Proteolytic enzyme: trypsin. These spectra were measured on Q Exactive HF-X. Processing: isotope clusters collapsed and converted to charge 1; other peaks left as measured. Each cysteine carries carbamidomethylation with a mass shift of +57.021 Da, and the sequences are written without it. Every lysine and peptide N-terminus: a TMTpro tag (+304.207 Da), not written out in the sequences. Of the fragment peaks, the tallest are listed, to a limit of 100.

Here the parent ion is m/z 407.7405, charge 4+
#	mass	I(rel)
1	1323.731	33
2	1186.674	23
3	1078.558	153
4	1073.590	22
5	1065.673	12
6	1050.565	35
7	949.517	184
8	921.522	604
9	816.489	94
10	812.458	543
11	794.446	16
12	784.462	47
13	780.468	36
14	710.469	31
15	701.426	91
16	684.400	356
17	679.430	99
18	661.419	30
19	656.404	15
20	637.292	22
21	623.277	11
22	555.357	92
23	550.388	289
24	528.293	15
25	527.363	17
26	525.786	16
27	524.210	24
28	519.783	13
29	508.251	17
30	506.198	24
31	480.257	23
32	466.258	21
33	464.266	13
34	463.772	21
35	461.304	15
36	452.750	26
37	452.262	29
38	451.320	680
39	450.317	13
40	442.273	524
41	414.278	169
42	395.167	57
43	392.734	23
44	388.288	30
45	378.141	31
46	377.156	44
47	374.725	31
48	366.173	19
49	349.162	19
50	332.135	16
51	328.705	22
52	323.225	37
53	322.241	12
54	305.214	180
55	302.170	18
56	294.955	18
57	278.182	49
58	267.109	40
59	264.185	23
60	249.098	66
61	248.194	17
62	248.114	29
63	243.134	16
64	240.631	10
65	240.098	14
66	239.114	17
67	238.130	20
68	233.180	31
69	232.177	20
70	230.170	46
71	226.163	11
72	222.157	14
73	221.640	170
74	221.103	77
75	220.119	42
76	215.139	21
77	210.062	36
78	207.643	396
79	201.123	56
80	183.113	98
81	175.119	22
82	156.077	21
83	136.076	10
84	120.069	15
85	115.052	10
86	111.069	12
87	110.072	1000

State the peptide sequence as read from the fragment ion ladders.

Precursor: m/z 407.7405; charge: 4+; neutral mass: 1626.933 Da.

y-ion series, C-terminus onward, starting at 19.018 (water plus a proton):
y1 451.320: +432.302 = K(+304.21)
y2 550.388: +99.068 = V
y3 679.430: +129.042 = E
y4 816.489: +137.059 = H
y6 1073.590: +257.101 = a gap, perhaps A + W, or C(+57.02) + P, or E + Q
y7 1186.674: +113.084 = L/I
Going from the last y ion to the whole peptide (MH+): 441.27 = H with the terminal +304.21

b fragments, read from the N-terminus, starting with one proton (1.007):
b1 442.273: +441.266 = H with the terminal +304.21
b2 555.357: +113.084 = L/I
b3 684.400: +129.043 = E
b4 812.458: +128.058 = Q
b5 949.517: +137.059 = H
b6 1078.558: +129.041 = E
Last b -> MH+ - H2O (whole peptide): 531.37 = a gap, perhaps K(+304.21) + V

Spectrum assigned to HIEQHEVK (calc. 1626.934 Da). The ladders do not distinguish L from I.

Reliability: 99%
What each peak is: 451.320: y1, 226.163: y1++, 550.388: y2, 679.430: y3, 816.489: y4, 1073.590: y6, 1186.674: y7, 442.273: b1, 221.640: b1++, 555.357: b2, 278.182: b2++, 684.400: b3, 812.458: b4, 949.517: b5, 1078.558: b6, 661.419: y3-H2O, 463.772: y5-H2O++, 464.266: y5-NH3++, 528.293: y6-H2O++, 794.446: b4-H2O, 466.258: b5-H2O++, 414.278: a1, 527.363: a2, 656.404: a3, 784.462: a4, 921.522: a5, 1050.565: a6, 215.139: internal-IE-CO, 239.114: internal-HE-CO, 243.134: internal-IE, 249.098: internal-HE-H2O, 267.109: internal-HE, 377.156: internal-EQH-H2O, 395.167: internal-EQH, 508.251: internal-IEQH, 524.210: internal-EQHE, 110.072: immonium H, 305.214: whole tag